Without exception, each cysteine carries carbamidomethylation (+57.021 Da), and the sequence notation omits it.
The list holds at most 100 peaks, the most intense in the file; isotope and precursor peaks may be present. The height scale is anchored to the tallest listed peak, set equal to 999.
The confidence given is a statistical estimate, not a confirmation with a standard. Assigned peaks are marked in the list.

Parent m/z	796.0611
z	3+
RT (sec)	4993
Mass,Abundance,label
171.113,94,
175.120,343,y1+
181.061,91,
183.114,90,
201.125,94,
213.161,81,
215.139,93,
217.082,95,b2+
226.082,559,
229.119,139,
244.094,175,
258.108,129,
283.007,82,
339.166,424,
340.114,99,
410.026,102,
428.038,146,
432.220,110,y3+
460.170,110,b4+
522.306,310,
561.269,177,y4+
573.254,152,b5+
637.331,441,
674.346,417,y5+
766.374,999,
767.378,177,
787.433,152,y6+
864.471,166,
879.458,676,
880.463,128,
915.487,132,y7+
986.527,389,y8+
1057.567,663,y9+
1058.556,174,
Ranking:
#1 SEQDIVEDLNSVAAQLIEQER | secure, 99%
Modifications: none | Chemical formula: C99H164N28O40 | Monoisotopic mass: 2385.1660 Da | Precursor error: -1.9 ppm | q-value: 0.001 | Protein match: Protein-arginine kinase (mcsB, P37570) | Residues: 232-252 | Taxon: Bacillus subtilis | Precursor neutral mass: 2385.161 Da | Order not fixed by the main ion series: S1-E2, Q3-D4, V6-V12, Q19-E20

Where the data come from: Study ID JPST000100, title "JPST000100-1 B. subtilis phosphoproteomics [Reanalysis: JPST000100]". Origin (species): Bacillus subtilis. Recorded for this sample: extract: phosphopeptide enrichment. Protein digestion was performed with trypsin. Acquisition was done on TripleTOF 5600.